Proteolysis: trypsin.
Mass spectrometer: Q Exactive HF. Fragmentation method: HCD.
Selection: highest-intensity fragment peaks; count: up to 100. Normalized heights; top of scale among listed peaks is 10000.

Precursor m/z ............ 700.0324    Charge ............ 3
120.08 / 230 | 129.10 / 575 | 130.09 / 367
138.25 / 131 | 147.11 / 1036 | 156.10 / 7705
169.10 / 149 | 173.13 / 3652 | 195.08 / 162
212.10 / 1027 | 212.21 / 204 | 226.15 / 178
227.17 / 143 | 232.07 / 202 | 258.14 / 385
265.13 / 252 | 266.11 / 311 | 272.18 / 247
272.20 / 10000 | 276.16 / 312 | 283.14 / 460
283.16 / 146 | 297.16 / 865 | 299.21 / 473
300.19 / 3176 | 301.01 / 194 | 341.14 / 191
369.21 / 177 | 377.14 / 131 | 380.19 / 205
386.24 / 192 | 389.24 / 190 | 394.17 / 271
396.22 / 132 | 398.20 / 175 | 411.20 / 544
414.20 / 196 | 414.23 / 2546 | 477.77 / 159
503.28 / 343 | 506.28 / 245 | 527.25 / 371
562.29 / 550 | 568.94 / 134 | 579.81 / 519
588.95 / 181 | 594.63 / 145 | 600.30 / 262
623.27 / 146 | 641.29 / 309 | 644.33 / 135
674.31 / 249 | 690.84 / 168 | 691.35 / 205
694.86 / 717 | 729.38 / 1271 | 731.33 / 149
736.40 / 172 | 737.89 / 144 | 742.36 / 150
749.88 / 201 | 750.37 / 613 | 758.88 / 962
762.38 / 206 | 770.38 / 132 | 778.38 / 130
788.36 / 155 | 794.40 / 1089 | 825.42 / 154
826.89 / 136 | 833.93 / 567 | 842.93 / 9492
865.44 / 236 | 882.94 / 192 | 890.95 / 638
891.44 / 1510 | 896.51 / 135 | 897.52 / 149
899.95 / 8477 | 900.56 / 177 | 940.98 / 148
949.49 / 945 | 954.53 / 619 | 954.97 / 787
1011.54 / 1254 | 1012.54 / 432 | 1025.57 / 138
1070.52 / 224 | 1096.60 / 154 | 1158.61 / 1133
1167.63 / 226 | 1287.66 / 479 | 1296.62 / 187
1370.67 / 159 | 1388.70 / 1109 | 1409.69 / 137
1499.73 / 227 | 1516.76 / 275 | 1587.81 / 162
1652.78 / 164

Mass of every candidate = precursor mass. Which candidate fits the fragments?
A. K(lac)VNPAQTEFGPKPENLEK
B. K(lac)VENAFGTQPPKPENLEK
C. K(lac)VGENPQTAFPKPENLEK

Answer: A

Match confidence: 0.90
Ion assignments:
* 147.11 = y1
* 276.16 = y2
* 389.24 = y3
* 503.28 = y4
* 729.38 = y6
* 954.53 = y8
* 477.77 = y8++
* 1011.54 = y9
* 506.28 = y9++
* 1158.61 = y10
* 579.81 = y10++
* 1287.66 = y11
* 644.33 = y11++
* 1388.70 = y12
* 694.86 = y12++
* 1516.76 = y13
* 758.88 = y13++
* 1587.81 = y14
* 794.40 = y14++
* 842.93 = y15++
* 562.29 = y15+++
* 899.95 = y16++
* 600.30 = y16+++
* 949.49 = y17++
* 300.19 = b2
* 414.23 = b3
* 129.10 = y1-H2O
* 130.09 = y1-NH3
* 258.14 = y2-H2O
* 1499.73 = y13-NH3
* 749.88 = y13-H2O++
* 750.37 = y13-NH3++
* 833.93 = y15-H2O++
* 890.95 = y16-H2O++
* 891.44 = y16-NH3++
* 940.98 = y17-NH3++
* 283.16 = b2-NH3
* 396.22 = b3-H2O
* 1070.52 = b9-NH3
* 173.13 = a1
* 272.20 = a2
* 386.24 = a3
* 169.10 = int(PA)
* 212.10 = int(NP)
* 226.15 = int(PK)
* 283.14 = int(NPA)
* 297.16 = int(PAQ)
* 341.14 = int(PEN)
* 398.20 = int(PAQT)
* 411.20 = int(NPAQ)
* 527.25 = int(PAQTE)
* 674.31 = int(PAQTEF)
* 120.08 = imm. F